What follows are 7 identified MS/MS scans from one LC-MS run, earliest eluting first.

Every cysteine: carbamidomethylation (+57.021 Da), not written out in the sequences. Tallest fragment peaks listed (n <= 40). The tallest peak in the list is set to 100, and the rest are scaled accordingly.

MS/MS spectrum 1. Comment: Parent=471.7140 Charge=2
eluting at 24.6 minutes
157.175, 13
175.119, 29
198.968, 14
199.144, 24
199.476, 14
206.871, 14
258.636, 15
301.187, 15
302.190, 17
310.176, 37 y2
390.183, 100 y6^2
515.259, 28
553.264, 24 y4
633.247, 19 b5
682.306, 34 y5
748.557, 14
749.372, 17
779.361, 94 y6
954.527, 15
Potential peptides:
- YPENEYK (very strong)
Error: +0.4 ppm
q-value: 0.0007
Protein: Octoprenyl-diphosphate synthase (ispB, O67044)
Position in protein: 283-289

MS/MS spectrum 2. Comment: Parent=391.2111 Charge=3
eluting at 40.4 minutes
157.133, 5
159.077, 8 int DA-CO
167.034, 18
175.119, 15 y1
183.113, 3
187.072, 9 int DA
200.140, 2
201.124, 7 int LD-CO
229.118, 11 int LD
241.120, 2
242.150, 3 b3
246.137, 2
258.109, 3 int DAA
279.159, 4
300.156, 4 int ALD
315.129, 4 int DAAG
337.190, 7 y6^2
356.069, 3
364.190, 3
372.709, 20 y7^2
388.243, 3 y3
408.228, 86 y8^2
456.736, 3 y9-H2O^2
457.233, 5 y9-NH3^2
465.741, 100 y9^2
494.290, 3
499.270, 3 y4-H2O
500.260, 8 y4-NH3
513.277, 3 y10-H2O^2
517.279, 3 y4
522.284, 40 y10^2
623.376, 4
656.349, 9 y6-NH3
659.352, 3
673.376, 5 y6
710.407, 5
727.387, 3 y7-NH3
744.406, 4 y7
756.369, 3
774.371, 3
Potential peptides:
- GALDAAGVEGRR (very strong)
Error: +0.8 ppm
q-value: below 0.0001
Protein: Small ribosomal subunit protein uS12 (rpsL1, O70089)
Position in protein: 100-111

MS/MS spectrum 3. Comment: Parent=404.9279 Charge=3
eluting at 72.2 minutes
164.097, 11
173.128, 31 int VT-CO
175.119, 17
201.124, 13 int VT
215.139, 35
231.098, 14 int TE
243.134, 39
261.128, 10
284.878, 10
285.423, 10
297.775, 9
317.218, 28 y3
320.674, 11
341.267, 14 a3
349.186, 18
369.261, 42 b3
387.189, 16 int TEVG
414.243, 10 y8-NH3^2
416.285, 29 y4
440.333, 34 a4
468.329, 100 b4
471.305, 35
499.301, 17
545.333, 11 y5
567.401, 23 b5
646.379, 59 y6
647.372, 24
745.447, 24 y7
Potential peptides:
- RVIVVTEVGLK (very strong)
Error: +1.4 ppm
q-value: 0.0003
Protein: Quinolinate synthase (nadA, O67730)
Position in protein: 243-253

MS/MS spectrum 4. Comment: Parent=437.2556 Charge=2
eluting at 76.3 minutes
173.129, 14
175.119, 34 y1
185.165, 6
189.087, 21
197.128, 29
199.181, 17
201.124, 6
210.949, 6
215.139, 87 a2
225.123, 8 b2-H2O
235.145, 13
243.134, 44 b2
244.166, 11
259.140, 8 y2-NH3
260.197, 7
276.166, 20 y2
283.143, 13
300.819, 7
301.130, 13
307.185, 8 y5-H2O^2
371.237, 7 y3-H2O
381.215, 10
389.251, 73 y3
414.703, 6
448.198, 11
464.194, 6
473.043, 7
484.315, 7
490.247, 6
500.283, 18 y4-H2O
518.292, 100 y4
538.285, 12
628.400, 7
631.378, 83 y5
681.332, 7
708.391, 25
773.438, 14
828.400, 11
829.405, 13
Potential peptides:
- ELLELTR (very strong)
Error: -0.1 ppm
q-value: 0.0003
Protein: CRISPR-associated helicase Cas3 (aq_371, O66694)
Position in protein: 561-567

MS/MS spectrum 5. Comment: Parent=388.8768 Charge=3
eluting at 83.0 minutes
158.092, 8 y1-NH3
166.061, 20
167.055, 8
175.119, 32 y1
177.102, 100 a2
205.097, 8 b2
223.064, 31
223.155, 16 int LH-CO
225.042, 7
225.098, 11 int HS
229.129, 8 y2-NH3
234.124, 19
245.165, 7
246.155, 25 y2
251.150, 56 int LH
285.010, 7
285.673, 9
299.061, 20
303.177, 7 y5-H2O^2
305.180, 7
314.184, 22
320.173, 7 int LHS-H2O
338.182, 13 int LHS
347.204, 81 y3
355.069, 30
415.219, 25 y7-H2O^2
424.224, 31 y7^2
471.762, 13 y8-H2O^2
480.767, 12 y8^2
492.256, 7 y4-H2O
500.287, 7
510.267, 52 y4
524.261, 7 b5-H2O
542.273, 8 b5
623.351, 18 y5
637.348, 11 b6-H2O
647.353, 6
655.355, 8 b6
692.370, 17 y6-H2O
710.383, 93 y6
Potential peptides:
- GFLHSLYTAR (very strong)
Error: -0.1 ppm
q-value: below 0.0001
Protein: Peptide maturation (pmbA, O67719)
Position in protein: 306-315

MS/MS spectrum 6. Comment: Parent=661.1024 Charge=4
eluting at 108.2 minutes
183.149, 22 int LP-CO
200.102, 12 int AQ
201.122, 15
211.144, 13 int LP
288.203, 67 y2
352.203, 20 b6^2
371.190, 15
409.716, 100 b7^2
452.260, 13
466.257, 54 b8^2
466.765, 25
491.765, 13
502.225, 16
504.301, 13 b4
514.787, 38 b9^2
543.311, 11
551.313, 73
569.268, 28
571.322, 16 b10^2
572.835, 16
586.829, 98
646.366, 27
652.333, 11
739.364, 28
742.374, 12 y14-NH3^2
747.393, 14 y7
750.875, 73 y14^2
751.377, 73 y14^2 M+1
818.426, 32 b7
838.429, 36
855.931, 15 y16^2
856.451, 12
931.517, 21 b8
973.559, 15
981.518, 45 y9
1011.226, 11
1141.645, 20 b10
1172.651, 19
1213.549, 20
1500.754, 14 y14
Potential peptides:
- RLPHAQDLPLPSYATPHSSGLDLR (strong)
Error: +1.2 ppm
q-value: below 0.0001
Protein: Deoxyuridine 5'-triphosphate nucleotidohydrolase (dut, O66592)
Position in protein: 10-33

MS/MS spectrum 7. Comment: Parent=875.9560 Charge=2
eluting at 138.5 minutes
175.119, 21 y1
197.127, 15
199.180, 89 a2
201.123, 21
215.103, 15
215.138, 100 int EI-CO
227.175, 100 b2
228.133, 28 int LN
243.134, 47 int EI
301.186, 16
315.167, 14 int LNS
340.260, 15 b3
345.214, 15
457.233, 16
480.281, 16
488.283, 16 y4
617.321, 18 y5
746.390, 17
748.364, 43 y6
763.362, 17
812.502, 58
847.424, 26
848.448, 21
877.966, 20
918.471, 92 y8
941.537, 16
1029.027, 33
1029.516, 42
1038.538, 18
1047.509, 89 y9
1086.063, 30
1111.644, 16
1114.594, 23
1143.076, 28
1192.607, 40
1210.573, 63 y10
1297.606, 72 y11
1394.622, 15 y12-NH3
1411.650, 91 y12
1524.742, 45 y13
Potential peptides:
- LLLNSYEGLMEEIAR (very strong)
Error: +0.2 ppm
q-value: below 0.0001
Protein: Transcriptional regulator (LysR family) (lysR1, O66882)
Position in protein: 71-85

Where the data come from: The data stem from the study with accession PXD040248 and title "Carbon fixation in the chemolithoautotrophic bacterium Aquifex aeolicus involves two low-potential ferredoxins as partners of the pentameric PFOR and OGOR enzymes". Species: Aquifex aeolicus. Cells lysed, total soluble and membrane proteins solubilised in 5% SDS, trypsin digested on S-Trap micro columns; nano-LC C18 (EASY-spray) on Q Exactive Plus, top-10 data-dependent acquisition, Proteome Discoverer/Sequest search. Sample conditions: strain: VF5; material: cells; medium: SME mineral medium with H2/CO2 and thiosulfate; time: late exponential phase; extract: soluble fraction. Enzyme used for proteolysis: trypsin. Note that fragmentation was by HCD.